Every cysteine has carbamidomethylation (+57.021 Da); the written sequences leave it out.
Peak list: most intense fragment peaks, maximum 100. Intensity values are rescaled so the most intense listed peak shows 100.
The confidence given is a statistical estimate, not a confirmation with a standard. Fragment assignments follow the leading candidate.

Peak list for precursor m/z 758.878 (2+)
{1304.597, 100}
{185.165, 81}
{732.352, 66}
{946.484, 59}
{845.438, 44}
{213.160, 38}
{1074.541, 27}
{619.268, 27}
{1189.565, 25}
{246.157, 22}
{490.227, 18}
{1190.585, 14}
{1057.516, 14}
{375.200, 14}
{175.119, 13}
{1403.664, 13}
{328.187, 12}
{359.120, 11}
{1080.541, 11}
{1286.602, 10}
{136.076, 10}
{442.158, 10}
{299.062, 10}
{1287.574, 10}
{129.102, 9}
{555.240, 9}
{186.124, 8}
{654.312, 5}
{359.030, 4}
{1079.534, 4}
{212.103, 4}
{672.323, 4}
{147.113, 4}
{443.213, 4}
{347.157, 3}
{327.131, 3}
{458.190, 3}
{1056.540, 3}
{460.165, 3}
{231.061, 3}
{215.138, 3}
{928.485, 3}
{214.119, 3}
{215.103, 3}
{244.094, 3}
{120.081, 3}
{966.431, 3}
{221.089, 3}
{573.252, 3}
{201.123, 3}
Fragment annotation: y1 = 175.119, a2 = 185.165, b2 = 213.160, int VD = 215.103, int TI = 215.138, int DD = 231.061, int DQ = 244.094, y2 = 246.157, b3 = 328.187, int DDQ = 359.120, y3 = 375.200, b4 = 443.213, int VDDQ = 458.190, int DDQT = 460.165, y4 = 490.227, y5 = 619.268, b6-H2O = 654.312, b6 = 672.323, y6 = 732.352, y7 = 845.438, y8 = 946.484, y9-H2O = 1056.540, y9-NH3 = 1057.516, y9 = 1074.541, y10 = 1189.565, y11-NH3 = 1287.574, y11 = 1304.597, y12 = 1403.664
Rank 1: IVDDQTILEDEAR [confident, 99%]
Mods: none; Calculated mass: 1515.7417 Da; Backbone bonds with an ion: 12 of 12; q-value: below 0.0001; Precursor neutral mass: 1515.741 Da; Residues whose order the peaks leave open: none

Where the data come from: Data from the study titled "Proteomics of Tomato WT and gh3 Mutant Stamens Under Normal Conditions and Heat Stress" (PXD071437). Organism: Solanum lycopersicum. Experimental condition: strain: Micro-Tom; material: stamens from 10 mm floral buds. Protease for the digest: trypsin. Acquired on Q Exactive.